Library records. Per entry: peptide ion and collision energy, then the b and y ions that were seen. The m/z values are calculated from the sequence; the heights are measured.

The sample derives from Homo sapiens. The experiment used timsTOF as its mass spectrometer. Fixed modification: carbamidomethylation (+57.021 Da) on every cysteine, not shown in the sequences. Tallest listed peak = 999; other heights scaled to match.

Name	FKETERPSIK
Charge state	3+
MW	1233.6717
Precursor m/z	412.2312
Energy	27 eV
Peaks
276.171|158 <b2>, 347.229|391 <y3>,
396.206|874 <b6^2+>, 415.740|866 <y7^2+>,
444.282|999 <y4>, 480.261|641 <y8^2+>,
488.248|416 <b8^2+>, 506.261|416 <b4>,
544.309|841 <y9^2+>, 600.383|500 <y5>,
729.425|591 <y6>, 830.473|216 <y7>,
959.516|558 <y8>, 975.489|400 <b8>

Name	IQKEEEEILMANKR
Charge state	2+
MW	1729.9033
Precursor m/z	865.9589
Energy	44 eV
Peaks
417.257|875 <y3>, 499.287|802 <b4>,
619.334|999 <y5>, 628.330|394 <b5>,
732.419|474 <y6>, 845.503|350 <y7>,
886.415|554 <b7>, 974.545|255 <y8>,
999.499|350 <b8>, 1103.588|66 <y9>,
1232.630|503 <y10>, 1243.624|343 <b10>,
1489.768|73 <y12>

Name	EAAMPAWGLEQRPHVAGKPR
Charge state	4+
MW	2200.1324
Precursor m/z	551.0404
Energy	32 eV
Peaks
272.124|506 <b3>, 272.172|320 <y2>,
528.325|286 <y5>, 571.254|386 <b6>,
573.336|533 <y10^2+>, 627.394|266 <y6>,
637.857|753 <y11^2+>, 694.399|493 <y12^2+>,
722.910|406 <y13^2+>, 764.453|360 <y7>,
815.950|999 <y14^2+>, 851.468|353 <y15^2+>,
861.505|446 <y8>, 899.995|693 <y16^2+>,
901.444|300 <b17^2+>